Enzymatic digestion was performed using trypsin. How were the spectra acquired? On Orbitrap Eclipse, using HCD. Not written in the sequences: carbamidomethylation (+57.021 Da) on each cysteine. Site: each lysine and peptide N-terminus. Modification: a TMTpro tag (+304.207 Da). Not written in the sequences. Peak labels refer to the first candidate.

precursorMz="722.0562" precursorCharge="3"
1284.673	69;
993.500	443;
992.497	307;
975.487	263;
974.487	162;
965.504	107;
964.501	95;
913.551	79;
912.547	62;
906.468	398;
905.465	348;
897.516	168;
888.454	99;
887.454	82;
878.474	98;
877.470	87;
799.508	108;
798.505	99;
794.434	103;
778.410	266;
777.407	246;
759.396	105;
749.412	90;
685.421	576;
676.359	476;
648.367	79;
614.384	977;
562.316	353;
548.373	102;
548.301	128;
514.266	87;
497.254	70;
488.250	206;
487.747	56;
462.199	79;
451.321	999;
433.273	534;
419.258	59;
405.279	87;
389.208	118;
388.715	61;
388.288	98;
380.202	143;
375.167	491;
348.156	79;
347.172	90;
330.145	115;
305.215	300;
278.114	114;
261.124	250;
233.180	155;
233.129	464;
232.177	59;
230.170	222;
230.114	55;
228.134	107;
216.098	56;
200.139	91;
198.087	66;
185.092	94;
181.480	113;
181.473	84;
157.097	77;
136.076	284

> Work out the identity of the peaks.
y(1) +K = 451.321; y(2) +Y = 614.384; y(3) +A = 685.421; y(4) +L = 798.505; y(5) +N = 912.547; b(1) +Q = 433.273; b(2) +E = 562.316; b(3) +N = 676.359; b(4) +T = 777.407; b(5) +Q = 905.465; b(6) +S = 992.497; b(4)-H2O = 759.396; b(5)-H2O = 887.454; b(6)-H2O = 974.487; a(1) = 405.279; a(3) = 648.367; a(4) = 749.412; a(5) = 877.470; a(6) = 964.501; internal SP-CO = 157.097; internal SP = 185.092; internal NT-H2O = 198.087; internal NL-CO = 200.139; internal NT = 216.098; internal NL = 228.134; internal TQ = 230.114; internal PY-CO = 233.129; internal PY = 261.124; internal YN = 278.114; internal SPY-H2O = 330.145; internal SPY = 348.156; internal PYN = 375.167; internal SPYN = 462.199; internal PYNL = 488.250; immonium Y = 136.076; intact tag = 305.215; b(5) M+1 = 906.468; a(6) M+1 = 965.504

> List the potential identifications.
  QENTQSPYNLAYK (secure)